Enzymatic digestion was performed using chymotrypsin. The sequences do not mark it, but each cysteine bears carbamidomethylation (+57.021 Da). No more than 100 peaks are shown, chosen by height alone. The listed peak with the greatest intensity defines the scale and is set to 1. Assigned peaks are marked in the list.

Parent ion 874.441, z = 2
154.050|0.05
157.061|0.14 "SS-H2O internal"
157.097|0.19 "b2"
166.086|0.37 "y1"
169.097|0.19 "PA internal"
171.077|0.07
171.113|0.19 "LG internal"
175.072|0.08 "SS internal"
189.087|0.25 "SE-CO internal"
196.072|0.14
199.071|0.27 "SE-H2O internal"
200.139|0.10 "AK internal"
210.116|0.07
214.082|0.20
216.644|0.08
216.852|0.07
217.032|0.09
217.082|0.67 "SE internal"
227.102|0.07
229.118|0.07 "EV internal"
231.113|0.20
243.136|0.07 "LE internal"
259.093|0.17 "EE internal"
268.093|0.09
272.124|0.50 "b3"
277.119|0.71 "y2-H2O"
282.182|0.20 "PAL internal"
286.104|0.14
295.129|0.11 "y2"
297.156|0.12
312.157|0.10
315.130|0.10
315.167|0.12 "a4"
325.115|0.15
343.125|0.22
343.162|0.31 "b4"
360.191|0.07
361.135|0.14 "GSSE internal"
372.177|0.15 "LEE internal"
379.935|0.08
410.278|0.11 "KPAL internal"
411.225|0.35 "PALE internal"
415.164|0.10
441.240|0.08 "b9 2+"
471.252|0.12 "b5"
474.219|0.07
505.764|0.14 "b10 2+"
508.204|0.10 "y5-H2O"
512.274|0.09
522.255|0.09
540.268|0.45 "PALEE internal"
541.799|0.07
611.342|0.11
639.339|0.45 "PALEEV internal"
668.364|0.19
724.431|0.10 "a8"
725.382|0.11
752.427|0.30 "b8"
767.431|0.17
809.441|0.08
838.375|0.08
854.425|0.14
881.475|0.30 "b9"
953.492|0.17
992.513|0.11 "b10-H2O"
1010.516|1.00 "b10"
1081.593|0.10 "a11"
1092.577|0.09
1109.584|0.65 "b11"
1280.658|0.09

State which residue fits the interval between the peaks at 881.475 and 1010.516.
A residue mass of 129.043, that of glutamate (E), matches the observed gap of 129.041.

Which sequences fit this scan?
GVDAKPALEEVLGSSEF [near certain, 99%]

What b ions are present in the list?
b2, b3, b4, b5, b8, b9, b10 and b11.

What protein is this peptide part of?
E3 UFM1-protein ligase 1 homolog (ufl-1, Q17750), residues 274 to 290.

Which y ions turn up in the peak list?
y1 and y2.